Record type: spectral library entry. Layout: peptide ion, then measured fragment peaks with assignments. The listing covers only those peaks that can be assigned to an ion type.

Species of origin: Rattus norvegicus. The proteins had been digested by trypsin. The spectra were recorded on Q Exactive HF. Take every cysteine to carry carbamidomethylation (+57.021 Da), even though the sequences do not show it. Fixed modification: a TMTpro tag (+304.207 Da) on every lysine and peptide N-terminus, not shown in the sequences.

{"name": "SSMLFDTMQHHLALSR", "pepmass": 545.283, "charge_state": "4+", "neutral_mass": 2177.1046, "Mz": [110.071, 120.081, 175.119, 217.082, 235.108, 245.124, 251.150, 260.106, 262.151, 263.103, 275.125, 305.214, 346.139, 364.150, 375.235, 392.246, 446.272, 451.283, 461.268, 472.264, 479.278, 559.356, 582.324, 588.309, 592.308, 610.318, 679.387, 695.408, 696.415, 723.403, 833.473, 944.506, 961.532, 1092.573, 1176.599, 1193.621, 1290.630, 1308.647, 1437.699, 1455.716, 1568.798], "intensity": [27, 90, 12, 4, 5, 3, 3, 4, 6, 11, 4, 4, 5, 11, 8, 13, 28, 7, 17, 6, 69, 38, 29, 3, 12, 100, 4, 7, 82, 40, 69, 14, 27, 19, 4, 29, 13, 35, 10, 31, 5], "ion": ["imm H", "imm F", "y1", "internal DT", "internal FD-CO", "y2-NH3", "internal HL", "internal MQ", "y2", "internal FD", "internal HH", "whole tag", "internal FDT-H2O", "internal FDT", "y3", "b1", "y4", "a2", "b2-H2O", "y8-H2O++", "b2", "y5", "a3", "y10-H2O++", "b3-H2O", "b3", "y6-NH3", "a4", "y6", "b4", "y7", "y8-NH3", "y8", "y9", "y10-NH3", "y10", "y11-H2O", "y11", "y12-H2O", "y12", "y13"]}
Match confidence: high, 99%